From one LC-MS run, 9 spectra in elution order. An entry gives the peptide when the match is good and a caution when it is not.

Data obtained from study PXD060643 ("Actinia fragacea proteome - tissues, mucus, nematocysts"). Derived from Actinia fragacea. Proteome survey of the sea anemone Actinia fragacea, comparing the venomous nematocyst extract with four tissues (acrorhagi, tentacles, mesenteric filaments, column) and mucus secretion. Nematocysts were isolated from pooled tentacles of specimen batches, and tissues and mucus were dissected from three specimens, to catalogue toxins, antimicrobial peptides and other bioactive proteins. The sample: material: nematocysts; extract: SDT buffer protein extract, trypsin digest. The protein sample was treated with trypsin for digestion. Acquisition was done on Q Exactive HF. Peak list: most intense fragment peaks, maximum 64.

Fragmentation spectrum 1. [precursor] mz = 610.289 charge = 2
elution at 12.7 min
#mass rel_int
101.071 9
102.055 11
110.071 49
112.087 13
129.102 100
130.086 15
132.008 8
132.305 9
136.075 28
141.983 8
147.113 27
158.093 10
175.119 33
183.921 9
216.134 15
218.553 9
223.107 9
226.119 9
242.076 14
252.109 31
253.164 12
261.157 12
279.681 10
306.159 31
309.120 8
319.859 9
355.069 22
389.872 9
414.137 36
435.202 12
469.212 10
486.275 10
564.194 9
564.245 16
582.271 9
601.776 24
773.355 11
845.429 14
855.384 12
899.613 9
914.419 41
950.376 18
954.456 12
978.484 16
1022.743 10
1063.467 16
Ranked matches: unidentified

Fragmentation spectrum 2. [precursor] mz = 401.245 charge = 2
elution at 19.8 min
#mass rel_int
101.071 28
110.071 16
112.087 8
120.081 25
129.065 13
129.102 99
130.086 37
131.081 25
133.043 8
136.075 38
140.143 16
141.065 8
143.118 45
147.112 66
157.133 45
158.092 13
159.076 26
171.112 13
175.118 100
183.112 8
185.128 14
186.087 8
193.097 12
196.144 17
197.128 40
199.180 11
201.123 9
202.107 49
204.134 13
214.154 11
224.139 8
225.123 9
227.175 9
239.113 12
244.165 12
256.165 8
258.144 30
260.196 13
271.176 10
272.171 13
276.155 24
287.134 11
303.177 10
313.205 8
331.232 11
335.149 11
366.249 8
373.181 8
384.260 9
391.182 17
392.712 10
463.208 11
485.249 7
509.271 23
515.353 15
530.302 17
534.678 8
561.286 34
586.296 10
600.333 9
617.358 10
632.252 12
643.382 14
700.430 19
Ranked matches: unidentified

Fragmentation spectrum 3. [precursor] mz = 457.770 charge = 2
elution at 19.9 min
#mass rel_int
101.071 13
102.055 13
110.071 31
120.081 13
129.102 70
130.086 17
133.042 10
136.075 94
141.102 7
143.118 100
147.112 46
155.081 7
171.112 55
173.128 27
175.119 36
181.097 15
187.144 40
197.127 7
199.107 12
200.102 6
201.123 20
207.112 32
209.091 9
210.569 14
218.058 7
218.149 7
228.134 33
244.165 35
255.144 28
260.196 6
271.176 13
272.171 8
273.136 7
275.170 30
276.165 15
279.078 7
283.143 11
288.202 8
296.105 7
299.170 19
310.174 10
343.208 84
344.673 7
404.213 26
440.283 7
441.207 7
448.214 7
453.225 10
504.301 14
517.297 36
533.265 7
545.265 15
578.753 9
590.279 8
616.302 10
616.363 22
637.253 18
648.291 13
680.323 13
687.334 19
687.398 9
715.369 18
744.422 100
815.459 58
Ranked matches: {"IGQVIQEK": "70%", "something unlisted": "30%"}
Assigned peaks:
imm Q 101.07
imm E 102.06
y1-H2O 129.10
y1-NH3 130.09
a2 143.12
y1 147.11
b2 171.11
a3 271.18
b3 299.17
y3 404.21
y4 517.30
y5 616.36
y6 744.42

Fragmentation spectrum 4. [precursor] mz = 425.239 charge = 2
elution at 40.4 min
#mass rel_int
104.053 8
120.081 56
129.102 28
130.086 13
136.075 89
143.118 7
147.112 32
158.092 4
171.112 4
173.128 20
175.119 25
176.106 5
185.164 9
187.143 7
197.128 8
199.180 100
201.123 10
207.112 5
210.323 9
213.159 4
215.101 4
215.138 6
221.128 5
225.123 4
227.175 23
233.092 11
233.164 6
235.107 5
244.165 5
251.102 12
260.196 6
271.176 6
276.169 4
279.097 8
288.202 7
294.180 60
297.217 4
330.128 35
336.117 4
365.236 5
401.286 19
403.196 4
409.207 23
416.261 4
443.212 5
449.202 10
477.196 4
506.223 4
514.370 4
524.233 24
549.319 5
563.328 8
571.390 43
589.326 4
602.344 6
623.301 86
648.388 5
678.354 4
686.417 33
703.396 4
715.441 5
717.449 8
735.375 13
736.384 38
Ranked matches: {"IIVDDFK": "99%"}
From protein: Syntaxin-binding protein 1-like isoform X1 (LOC116303454, A0A6P8IPR0); Location: 83-89
Assigned peaks:
imm F 120.08
y1-H2O 129.10
y1-NH3 130.09
y1 147.11
internal IV-CO 185.16
a2 199.18
internal IV 213.16
internal VD 215.10
b2 227.18
y2-H2O 276.17
y2 294.18
internal VDD 330.13
y3 409.21
internal IVDD 443.21
internal VDDF 477.20
y4-H2O 506.22
y4 524.23
y5 623.30
y6 736.38
Probable co-eluting peptide: YDGIILR/2 at m/z 425.24, with y1 175.12, b2 279.10, y2 288.20, b3 336.12, y3 401.29, b4 449.20, y4 514.37, y5 571.39, y6 686.42

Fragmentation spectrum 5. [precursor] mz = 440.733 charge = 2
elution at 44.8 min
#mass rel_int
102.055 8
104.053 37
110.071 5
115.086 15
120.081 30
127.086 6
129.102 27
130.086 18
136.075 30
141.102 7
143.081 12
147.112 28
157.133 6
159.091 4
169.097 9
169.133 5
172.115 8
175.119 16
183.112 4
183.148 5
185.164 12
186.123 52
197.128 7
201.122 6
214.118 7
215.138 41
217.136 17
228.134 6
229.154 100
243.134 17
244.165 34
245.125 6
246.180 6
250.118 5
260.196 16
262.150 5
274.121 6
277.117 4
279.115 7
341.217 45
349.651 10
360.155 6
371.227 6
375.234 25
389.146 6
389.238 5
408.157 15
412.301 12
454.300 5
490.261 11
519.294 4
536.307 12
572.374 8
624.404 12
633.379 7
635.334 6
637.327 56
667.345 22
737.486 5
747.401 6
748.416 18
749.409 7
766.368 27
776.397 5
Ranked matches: {"NVMFEIK": "85%", "something unlisted": "15%"}
From protein: Ras GTPase-activating-like protein IQGAP1 isoform X1 (LOC116297454, A0A6P8IA18); Location: 1635-1641
Assigned peaks:
imm E 102.06
imm M 104.05
imm F 120.08
y1-H2O 129.10
y1-NH3 130.09
y1 147.11
a2 186.12
b2 214.12
y2 260.20
y3-H2O 371.23
y3 389.24
internal MFE 408.16
y4 536.31
y5 667.35
Probable co-eluting peptide: IEFDLSR/2 at m/z 440.23, with y1 175.12, b2 243.13, y2 262.15, y3 375.23, y4 490.26, y5 637.33, y6 766.37

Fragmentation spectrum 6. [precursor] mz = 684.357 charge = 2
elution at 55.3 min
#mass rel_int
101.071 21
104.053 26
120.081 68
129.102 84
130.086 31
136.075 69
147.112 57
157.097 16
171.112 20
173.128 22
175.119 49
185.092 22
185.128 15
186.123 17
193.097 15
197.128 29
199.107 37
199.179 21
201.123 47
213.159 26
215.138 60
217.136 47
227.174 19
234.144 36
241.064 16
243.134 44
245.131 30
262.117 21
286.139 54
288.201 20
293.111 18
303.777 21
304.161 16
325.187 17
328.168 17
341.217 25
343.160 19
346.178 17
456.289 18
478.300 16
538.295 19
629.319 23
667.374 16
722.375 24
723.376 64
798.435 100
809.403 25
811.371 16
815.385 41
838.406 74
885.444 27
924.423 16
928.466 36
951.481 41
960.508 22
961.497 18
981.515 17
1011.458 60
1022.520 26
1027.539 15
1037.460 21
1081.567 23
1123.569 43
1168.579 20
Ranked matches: {"MLTAIDGYISQR": "90%"}
From protein: Nuclear cap-binding protein subunit 1 (LOC116306115, A0A6P8J329); Location: 197-208
Assigned peaks:
imm Q 101.07
imm M 104.05
imm Y 136.08
y1 175.12
a2 217.14
b2 245.13
internal IDG 286.14
b3-H2O 328.17
b3 346.18
y6 723.38
y7 838.41
y8 951.48
y9 1022.52
y10 1123.57
Probable co-eluting peptide: ELISDSEDAFIK/2 at m/z 683.84, with y1 147.11, b2 243.13, y4 478.30, y7 809.40, y8 924.42, y9 1011.46

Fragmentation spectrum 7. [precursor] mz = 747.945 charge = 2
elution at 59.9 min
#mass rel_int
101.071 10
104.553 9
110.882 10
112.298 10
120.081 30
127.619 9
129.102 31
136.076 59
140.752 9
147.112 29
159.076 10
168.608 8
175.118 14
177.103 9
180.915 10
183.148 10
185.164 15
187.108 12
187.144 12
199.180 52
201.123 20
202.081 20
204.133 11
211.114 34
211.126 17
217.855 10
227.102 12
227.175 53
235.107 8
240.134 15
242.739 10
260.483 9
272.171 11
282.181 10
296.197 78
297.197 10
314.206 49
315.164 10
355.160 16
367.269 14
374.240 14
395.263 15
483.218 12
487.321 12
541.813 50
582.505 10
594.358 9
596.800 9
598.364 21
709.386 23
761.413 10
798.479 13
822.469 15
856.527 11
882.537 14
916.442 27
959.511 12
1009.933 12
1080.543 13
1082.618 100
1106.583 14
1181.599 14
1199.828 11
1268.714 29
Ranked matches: {"LLSVPEQQILLNK": "90%"}
From protein: Transient receptor potential cation channel subfamily A member 1-like (LOC116308920, A0A6P8J5B5); Location: 385-397
Assigned peaks:
imm Q 101.07
y1-H2O 129.10
y1 147.11
a2 199.18
b2 227.18
b3-H2O 296.20
b3 314.21
internal PEQ 355.16
y3 374.24
b4-H2O 395.26
internal PEQQ 483.22
y4 487.32
y9²⁺ 541.81
internal PEQQIL 709.39
y7 856.53
y9 1082.62
y11 1268.71

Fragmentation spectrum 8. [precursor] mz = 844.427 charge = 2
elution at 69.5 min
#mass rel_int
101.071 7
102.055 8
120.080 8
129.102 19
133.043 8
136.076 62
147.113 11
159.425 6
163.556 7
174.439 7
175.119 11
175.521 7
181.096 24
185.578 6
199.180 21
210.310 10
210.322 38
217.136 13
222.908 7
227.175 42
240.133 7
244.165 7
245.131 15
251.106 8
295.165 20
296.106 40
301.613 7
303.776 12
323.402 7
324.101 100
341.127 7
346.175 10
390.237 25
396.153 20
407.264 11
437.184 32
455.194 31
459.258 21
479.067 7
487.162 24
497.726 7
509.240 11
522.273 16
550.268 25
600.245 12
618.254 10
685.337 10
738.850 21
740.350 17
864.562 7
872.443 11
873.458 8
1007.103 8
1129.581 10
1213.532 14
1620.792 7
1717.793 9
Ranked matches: unidentified

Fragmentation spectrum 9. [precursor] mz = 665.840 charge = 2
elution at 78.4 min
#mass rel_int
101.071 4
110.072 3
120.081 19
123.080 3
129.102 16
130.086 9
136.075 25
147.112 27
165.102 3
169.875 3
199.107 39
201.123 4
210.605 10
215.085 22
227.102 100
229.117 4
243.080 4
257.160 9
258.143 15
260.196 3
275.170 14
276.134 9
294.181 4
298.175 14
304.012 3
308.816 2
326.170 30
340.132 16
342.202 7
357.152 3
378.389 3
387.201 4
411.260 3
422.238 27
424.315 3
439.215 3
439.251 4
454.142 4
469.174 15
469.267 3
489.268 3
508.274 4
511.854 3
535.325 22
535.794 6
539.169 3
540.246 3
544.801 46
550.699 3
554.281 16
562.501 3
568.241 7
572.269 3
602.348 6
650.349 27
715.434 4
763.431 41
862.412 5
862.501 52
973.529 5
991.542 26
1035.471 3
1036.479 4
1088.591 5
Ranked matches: no reliable match